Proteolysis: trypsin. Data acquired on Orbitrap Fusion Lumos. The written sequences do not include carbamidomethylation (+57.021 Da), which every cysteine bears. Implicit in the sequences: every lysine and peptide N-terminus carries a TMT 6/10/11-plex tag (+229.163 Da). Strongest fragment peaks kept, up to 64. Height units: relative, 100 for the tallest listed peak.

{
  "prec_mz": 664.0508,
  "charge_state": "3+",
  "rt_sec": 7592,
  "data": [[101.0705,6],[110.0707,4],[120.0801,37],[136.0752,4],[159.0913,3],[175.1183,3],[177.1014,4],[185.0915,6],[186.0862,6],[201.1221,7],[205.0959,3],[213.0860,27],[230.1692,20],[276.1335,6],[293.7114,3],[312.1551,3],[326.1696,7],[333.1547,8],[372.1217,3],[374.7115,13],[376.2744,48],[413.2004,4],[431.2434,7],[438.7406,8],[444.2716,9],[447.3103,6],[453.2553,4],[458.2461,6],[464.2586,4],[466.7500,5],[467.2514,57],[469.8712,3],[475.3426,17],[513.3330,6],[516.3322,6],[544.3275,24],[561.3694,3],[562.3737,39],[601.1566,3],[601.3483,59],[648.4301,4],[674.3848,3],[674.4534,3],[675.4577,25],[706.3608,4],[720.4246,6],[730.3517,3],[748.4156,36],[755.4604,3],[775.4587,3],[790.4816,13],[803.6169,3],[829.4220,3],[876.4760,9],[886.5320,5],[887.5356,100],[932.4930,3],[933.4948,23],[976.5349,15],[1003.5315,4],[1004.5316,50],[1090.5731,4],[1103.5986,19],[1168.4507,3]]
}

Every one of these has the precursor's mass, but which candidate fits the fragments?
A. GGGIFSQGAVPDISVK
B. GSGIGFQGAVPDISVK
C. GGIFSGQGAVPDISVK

The peptide is GSGIGFQGAVPDISVK (B). The counts of b and y ions that match are 12 for A, 15 for B and 12 for C.

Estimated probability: 99%
Interpreted peaks: imm(Q) 101.0705; imm(F) 120.0801; int GF-CO 177.1014; int PD-CO 185.0915; int QG 186.0862; int IS 201.1221; int GF 205.0959; int PD 213.0860; tag ion 230.1692; int FQ 276.1335; int VPD 312.1551; int PDI 326.1696; int GFQ 333.1547; y1 376.2744; int PDIS 413.2004; b3 431.2434; y6++ 444.2716; y2 475.3426; a4 516.3322; b4 544.3275; y3 562.3737; b5 601.3483; y4 675.4577; a6 720.4246; b6 748.4156; y5 790.4816; b7 876.4760; y6 887.5356; b8 933.4948; a9 976.5349; b9 1004.5316; b10 1103.5986